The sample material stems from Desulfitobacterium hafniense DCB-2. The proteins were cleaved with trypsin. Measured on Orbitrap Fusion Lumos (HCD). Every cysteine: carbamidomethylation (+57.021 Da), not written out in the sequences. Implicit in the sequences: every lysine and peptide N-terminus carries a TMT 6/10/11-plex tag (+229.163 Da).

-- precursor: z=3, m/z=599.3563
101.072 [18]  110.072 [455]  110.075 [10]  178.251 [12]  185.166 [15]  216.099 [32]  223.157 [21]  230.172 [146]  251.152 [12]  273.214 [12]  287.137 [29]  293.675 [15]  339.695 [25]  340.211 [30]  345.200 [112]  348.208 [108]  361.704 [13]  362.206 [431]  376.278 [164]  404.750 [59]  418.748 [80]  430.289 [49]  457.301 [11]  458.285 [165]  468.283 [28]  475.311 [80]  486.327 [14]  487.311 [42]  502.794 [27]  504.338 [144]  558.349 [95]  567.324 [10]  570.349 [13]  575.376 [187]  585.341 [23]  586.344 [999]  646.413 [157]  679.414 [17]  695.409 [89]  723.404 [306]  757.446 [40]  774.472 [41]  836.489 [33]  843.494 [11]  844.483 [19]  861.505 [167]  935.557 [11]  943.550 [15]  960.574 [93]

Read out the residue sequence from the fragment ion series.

The neutral mass is 1795.047 Da for the 3+ precursor at m/z 599.3563.

y series, read from the C-terminus, starting from water plus a proton (19.018):
y1 376.278: +357.260 = K(+229.16)
y2 504.338: +128.060 = Q
y3 575.376: +71.038 = A
y4 646.413: +71.037 = A
y5 774.472: +128.059 = Q
y6 861.505: +87.033 = S
y7 960.574: +99.069 = V
Interval from the last y ion to the full peptide (MH+): 835.48 = an open gap

Reading the b ions from the N-terminus, with a proton (1.007) as the start:
b1 345.200: +344.193 = D with the terminal +229.16
b2 458.285: +113.085 = L/I
b3 586.344: +128.059 = Q
b4 723.404: +137.060 = H
b5 836.489: +113.085 = L/I
b6 935.557: +99.068 = V

Result: DIQHIVSQAAQK, 1795.036 Da (calculated). Note that the steps do not separate L from I.

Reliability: near certain, 99%
What each peak is:
mz,ion
376.28,y1
504.34,y2
575.38,y3
646.41,y4
774.47,y5
861.51,y6
960.57,y7
345.20,b1
458.29,b2
586.34,b3
723.40,b4
362.21,b4(2+)
836.49,b5
418.75,b5(2+)
935.56,b6
468.28,b6(2+)
486.33,y2-18
487.31,y2-17
757.45,y5-17
843.49,y6-18
844.48,y6-17
943.55,y7-17
502.79,b7-18(2+)
430.29,a2
558.35,a3
695.41,a4
216.10,internal-SQ
223.16,internal-HI-28
251.15,internal-HI
287.14,internal-SQA
101.07,imm Q
110.07,imm H
230.17,whole tag